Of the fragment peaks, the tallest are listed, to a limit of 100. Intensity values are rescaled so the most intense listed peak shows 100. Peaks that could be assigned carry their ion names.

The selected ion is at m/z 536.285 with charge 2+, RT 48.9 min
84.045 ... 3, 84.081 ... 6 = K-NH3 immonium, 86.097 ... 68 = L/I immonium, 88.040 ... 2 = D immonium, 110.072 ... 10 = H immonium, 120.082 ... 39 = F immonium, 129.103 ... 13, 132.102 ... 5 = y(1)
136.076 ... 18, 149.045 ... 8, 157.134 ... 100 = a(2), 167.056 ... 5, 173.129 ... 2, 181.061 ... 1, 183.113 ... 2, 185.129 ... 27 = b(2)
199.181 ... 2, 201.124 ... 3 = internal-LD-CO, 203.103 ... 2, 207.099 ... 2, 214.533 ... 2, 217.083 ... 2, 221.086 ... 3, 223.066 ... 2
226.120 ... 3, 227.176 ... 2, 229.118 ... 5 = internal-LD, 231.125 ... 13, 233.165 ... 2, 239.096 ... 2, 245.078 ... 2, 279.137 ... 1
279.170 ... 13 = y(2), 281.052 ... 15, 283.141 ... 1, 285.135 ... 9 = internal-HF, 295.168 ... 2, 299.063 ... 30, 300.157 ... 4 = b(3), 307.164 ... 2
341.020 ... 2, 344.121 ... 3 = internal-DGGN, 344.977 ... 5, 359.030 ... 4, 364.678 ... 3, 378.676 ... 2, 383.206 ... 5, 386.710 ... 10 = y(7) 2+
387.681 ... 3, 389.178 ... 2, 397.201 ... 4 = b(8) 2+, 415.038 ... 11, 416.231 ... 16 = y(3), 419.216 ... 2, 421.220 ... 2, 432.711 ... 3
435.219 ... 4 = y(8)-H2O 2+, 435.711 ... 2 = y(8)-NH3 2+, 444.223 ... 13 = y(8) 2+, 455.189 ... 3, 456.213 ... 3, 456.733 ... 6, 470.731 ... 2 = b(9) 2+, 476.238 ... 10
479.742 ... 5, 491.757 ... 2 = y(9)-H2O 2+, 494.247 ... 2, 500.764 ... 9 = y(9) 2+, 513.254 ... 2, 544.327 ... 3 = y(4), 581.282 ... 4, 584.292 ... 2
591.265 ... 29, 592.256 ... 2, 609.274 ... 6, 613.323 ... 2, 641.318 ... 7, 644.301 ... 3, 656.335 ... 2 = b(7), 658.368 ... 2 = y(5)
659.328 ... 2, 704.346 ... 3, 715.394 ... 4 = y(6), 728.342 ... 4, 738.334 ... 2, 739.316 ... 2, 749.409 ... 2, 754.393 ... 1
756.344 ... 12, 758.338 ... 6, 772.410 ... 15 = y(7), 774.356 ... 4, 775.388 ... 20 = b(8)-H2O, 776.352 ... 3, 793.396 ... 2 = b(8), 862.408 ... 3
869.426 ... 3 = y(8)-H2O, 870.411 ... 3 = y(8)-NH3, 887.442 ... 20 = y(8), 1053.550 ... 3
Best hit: ALDGGNKHFL
P(correct): 0.99
Lower-ranked matches: none close
PTMs: none; Molecular formula: C48H74N14O14; Monoisotopic mass: 1070.5509 Da; Share of listed intensity explained: 58%; Backbone bonds with an ion: 9 of 9; From protein: Melanocyte protein PMEL (PMEL, P40967); Position in protein: 224-233; Protein's organism: Homo sapiens; Precursor neutral mass: 1070.555 Da; Order not shown by the fragments: none

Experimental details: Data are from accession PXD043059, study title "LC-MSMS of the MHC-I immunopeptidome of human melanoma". Sampled organism(s): Homo sapiens. Note that the peptides were measured with no protease digestion. Note that the instrument was orbitrap.